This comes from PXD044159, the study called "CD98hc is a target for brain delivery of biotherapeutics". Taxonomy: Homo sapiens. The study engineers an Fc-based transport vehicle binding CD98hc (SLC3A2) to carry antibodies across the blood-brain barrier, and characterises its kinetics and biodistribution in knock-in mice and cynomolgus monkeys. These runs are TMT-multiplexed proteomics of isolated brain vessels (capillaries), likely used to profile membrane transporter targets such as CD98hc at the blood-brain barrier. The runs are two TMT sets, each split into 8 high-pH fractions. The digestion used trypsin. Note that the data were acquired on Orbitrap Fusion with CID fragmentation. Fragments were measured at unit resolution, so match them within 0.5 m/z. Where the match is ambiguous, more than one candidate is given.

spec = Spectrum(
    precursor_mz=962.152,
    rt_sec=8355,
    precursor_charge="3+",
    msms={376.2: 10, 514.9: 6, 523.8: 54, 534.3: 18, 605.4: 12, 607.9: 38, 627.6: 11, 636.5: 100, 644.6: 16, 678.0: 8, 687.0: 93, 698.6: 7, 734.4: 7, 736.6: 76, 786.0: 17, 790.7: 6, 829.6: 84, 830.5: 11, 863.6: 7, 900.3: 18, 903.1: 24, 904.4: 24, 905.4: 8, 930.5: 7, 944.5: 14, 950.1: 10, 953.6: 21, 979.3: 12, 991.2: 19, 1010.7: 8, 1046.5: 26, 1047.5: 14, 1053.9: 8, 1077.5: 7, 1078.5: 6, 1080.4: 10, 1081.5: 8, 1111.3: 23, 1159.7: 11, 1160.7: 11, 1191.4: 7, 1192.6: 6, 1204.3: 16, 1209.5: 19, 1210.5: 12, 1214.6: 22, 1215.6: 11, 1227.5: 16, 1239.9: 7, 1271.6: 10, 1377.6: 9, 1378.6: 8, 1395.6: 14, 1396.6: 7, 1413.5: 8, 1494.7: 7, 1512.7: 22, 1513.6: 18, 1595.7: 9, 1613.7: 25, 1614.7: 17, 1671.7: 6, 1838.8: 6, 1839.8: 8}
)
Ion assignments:
  376.2 y1
  523.8 y8 2+
  534.3 y3
  605.4 y4
  607.9 y10 2+
  636.5 y11 2+
  687.0 y12 2+
  698.6 b13-H2O 2+
  734.4 y5
  736.6 y13 2+
  786.0 y14 2+
  829.6 y15 2+
  903.1 y16 2+
  944.5 y17-H2O 2+
  953.6 y17 2+
  979.3 b9
  1046.5 y8
  1047.5 y8 13C
  1053.9 y19 2+
  1080.4 b10
  1081.5 b10 13C
  1111.3 y20 2+
  1160.7 y21 2+
  1204.3 y22 2+
  1209.5 b11-H2O
  1214.6 y10
  1215.6 y10 13C
  1227.5 b11
  1239.9 y23 2+
  1271.6 y11
  1395.6 b13-H2O
  1413.5 b13
  1494.7 b14-H2O
  1512.7 b14
  1513.6 b14 13C
  1595.7 b15-H2O
  1613.7 b15
  1614.7 b15 13C
  1838.8 b18
  1839.8 b18 13C
Top candidate: NYEASVDSLTFSVVTGPAPSQEAGTK[TMT6plex] (near certain, 99%)
Chemical formula: C123[13C]4H199N30[15N]O45
Calculated mass: 2883.4341 Da
Share of listed intensity explained: 79%
Bond coverage: 18 of 25
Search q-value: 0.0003
Source protein: Protein-glutamine gamma-glutamyltransferase 2 (TGM2, P21980)
Position in protein: 49-74
Taxon: Homo sapiens
Precursor neutral mass: 2883.434 Da
Order not shown by the fragments: N1-E3, S8-L9, P17-A18, P19-Q21, G24-T25